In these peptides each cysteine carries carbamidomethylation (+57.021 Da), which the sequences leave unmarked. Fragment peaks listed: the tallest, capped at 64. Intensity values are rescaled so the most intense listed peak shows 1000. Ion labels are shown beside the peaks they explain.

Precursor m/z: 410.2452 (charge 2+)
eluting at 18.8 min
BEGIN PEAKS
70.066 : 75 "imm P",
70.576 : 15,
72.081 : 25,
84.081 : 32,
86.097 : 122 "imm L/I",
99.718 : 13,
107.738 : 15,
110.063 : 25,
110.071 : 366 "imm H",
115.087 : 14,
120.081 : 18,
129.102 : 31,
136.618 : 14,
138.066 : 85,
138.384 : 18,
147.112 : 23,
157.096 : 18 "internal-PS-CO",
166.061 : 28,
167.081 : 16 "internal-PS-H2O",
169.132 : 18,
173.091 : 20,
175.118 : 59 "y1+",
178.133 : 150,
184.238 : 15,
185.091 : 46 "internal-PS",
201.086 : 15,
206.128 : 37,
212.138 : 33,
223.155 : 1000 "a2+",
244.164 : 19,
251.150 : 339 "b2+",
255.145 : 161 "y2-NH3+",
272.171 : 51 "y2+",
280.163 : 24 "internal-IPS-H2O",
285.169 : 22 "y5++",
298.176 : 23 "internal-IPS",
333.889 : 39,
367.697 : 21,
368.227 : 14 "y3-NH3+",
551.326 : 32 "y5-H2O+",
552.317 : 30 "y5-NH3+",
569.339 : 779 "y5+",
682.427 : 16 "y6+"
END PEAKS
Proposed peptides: {"HIPSIPR": "95%"}
Elemental formula: C37H62N12O9; Matched intensity: 82%; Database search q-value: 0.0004; Source protein: UTP--glucose-1-phosphate uridylyltransferase (ASPBRDRAFT_59659, A0A1L9U4G0); Measured neutral mass: 818.476 Da

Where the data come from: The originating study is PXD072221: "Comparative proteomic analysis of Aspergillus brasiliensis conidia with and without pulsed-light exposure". The sample derives from Aspergillus brasiliensis CBS 101740. Experimental condition: strain: CBS 101740; material: conidia; treatment: pulsed light; dose: 1.24 J/cm2. Digest: trypsin. Which instrument? Q Exactive HF.